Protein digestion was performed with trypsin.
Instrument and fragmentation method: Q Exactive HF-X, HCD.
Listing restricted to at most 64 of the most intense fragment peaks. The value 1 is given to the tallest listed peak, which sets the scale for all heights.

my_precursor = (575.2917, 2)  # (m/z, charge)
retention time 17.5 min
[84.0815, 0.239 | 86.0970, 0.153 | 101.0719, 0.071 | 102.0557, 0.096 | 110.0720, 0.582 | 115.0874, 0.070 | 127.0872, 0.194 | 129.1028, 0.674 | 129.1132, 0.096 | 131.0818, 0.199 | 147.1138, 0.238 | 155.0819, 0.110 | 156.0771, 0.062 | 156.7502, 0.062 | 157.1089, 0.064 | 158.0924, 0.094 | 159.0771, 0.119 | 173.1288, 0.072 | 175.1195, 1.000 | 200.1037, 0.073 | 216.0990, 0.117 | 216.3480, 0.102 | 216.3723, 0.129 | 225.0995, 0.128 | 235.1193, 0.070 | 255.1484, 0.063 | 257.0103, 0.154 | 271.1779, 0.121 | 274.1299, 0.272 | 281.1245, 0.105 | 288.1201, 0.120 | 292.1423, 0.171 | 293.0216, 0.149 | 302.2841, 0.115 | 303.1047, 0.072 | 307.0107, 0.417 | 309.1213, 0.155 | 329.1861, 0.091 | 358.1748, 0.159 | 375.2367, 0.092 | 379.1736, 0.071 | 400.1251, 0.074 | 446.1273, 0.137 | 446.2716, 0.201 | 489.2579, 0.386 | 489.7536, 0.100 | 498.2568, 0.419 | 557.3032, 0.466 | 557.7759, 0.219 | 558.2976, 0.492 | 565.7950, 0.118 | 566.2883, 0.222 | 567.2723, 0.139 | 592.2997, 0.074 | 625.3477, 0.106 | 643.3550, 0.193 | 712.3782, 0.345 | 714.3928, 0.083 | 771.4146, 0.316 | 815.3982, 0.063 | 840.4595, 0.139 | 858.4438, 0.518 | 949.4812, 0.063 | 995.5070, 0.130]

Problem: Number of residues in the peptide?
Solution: Number of residues: 13.

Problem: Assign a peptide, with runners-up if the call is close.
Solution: GPHSGAGATAAPR (0.99)

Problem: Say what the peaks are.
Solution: y1 +R (175.1195) | y7 (643.3550) | y8 +A (714.3928) | y9 +G (771.4146) | y10 +S (858.4438) | y11 +H (995.5070) | y11++ (498.2568) | b2 +GP (155.0819) | b3 +H (292.1423) | b4 +S (379.1736) | y1-H2O (157.1089) | y1-NH3 (158.0924) | y2-NH3 (255.1484) | y7-H2O (625.3477) | b3-H2O (274.1299) | a2 (127.0872) | precursor-H2O++ (566.2883) | int(AGA) (200.1037) | int(SGA) (216.0990) | int(HS) (225.0995) | int(PH) (235.1193) | immonium H (110.0720) | immonium R (129.1132)